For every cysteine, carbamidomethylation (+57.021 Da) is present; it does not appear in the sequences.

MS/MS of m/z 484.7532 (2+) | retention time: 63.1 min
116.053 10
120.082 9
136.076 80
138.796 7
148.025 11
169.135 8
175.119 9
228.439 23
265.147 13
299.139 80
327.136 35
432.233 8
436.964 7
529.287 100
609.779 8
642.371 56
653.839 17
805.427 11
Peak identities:
m/z 175.119: y1 +R
m/z 432.233: y3 +WA
m/z 529.287: y4 +P
m/z 265.147: y4++
m/z 642.371: y5 +L
m/z 805.427: y6 +Y
m/z 327.136: b2 +YY
m/z 299.139: a2
m/z 136.076: immonium Y
Sequence: YYLPWAR
Estimated probability: 0.99
PTMs: none
Molecular formula: C49H65N11O10
Monoisotopic mass: 967.4916 Da
Error: +0.3 ppm
Matched intensity: 80%
Backbone bonds with an ion: 5 of 6
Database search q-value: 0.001
Neutral mass: 967.492 Da
Specificity: one end was not made by the enzyme

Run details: Derived from Rattus norvegicus. Sample details: material: decellularized polycaprolactone fiber reinforced biotube. Protease used: trypsin. Instrument = Orbitrap Fusion; fragmentation = HCD.